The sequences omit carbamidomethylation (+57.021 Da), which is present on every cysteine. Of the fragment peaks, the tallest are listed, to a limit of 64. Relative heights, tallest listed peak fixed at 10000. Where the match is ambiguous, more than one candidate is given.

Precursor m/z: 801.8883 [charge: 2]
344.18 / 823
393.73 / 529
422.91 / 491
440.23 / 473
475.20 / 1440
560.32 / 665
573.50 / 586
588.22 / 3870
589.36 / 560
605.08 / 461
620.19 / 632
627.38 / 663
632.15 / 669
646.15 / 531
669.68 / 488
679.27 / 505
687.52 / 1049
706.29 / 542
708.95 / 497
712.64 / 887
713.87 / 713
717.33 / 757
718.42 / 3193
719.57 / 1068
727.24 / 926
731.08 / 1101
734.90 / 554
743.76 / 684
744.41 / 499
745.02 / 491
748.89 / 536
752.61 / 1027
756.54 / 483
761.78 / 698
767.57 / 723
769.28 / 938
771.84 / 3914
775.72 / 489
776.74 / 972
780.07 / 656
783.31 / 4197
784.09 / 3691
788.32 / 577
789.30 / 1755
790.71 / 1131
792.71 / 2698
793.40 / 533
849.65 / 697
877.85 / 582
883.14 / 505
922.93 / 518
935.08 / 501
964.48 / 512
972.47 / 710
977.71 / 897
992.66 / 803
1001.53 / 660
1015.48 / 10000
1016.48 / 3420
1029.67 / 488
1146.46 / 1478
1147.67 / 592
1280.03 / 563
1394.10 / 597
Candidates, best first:
  LDLDMPTVSDNSPAK [very likely]
Modified residues: none
Mass error: +0.8 ppm
Matched intensity: 37%
Backbone bonds with an ion: 4 of 14
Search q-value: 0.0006
Species: Ceratopteris richardii
Observed mass: 1601.762 Da
Order not fixed by the main ion series: L1-D4, P6-V8, D10-K15
Explained peaks: 560.32: a5 | 588.22: b5 | 589.36: b5 isotope | 718.42: y7 | 719.57: y7 isotope | 792.71: p-H2O 2+ | 972.47: b9 | 1015.48: y10 | 1016.48: y10 isotope | 1146.46: y11

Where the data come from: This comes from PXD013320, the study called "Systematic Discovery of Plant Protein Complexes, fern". This sample is of Ceratopteris richardii origin. Conditions of this sample: run type: fraction series; material: frond extract; extract: native extract, size exclusion chromatography. The digesting enzyme was trypsin. For these measurements the instrument was Orbitrap Fusion. Low-resolution MS/MS; allow 0.5 m/z on fragment masses.